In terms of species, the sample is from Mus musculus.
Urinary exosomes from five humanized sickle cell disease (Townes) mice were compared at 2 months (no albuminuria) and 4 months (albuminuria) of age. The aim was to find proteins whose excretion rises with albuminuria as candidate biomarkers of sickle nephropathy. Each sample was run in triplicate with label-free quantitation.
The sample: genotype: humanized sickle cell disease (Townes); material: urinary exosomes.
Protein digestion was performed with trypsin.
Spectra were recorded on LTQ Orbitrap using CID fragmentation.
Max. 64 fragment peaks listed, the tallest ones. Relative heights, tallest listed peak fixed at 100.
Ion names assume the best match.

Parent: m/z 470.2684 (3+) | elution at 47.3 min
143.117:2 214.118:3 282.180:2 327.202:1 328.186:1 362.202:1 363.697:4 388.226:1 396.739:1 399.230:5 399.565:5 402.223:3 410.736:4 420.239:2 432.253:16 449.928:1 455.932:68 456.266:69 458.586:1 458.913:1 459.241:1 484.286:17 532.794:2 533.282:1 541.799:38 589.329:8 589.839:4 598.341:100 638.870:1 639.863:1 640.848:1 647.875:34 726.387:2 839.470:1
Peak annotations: 362.202 y(3) +NTK; 589.329 y(5) +NL; 726.387 y(6) +H; 363.697 y(6)^2+; 839.470 y(7) +L; 420.239 y(7)^2+; 484.286 y(8)^2+ +K; 541.799 y(9)^2+ +D; 598.341 y(10)^2+ +L; 399.230 y(10)^3+; 647.875 y(11)^2+ +V; 432.253 y(11)^3+; 214.118 b(2) +[+43.0058]-AV; 327.202 b(3) +L; 410.736 b(7)^2+; 532.794 y(9)-H2O^2+; 533.282 y(9)-NH3^2+; 638.870 y(11)-H2O^2+; 402.223 b(7)-NH3^2+; 459.241 b(8)-NH3^2+; 328.186 internal VLD; 399.565 y(10)^3+ isotope
Matches:
1. [+43.0058]-AVLDKLHNLNTK [85%]
Monoisotopic mass: 1407.7834 Da; Precursor mass error: -0.0 ppm; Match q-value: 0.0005